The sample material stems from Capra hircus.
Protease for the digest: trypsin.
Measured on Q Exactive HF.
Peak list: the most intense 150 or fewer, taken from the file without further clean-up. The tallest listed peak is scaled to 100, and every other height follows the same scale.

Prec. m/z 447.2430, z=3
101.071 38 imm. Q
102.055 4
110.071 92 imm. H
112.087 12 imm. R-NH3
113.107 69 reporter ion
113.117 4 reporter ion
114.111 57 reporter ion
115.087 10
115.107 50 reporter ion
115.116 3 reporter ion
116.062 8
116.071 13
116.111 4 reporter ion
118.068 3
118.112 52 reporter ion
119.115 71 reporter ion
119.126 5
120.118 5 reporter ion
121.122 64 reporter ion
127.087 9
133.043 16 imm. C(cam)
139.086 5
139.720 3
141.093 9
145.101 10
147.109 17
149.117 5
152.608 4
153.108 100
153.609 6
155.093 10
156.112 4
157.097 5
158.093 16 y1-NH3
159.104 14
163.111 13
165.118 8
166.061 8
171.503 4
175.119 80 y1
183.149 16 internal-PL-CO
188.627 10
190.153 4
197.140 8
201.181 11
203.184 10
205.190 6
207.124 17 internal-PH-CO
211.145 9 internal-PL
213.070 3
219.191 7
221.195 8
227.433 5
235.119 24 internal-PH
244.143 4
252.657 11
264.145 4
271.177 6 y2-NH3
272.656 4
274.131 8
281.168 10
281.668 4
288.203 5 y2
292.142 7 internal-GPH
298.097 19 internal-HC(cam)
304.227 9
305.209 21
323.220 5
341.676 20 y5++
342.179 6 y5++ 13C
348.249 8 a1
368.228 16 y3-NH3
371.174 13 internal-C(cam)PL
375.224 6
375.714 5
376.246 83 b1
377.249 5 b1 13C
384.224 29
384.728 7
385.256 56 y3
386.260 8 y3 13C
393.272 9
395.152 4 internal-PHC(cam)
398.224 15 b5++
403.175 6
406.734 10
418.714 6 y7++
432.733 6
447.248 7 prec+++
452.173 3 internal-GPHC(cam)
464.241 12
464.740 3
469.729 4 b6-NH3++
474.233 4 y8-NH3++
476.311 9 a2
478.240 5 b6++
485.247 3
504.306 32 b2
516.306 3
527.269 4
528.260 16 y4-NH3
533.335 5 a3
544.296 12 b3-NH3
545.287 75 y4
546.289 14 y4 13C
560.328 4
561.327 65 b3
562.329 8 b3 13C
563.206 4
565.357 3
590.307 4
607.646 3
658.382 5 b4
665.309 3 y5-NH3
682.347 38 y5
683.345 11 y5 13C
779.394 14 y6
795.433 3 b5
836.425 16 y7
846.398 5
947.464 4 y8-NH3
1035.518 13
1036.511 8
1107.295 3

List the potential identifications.
(itraq8)-AQGPHC(cam)PLR, 0.99

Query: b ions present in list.
b1, b2, b3, b4, b5 and b6.

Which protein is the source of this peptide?
GH3 domain containing (GHDC, A0A452DW45), residues 78 to 86.

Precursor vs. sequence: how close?
The error is -4.6 ppm relative to the theoretical m/z of 447.2451.

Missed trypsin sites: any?
Missed cleavages: none.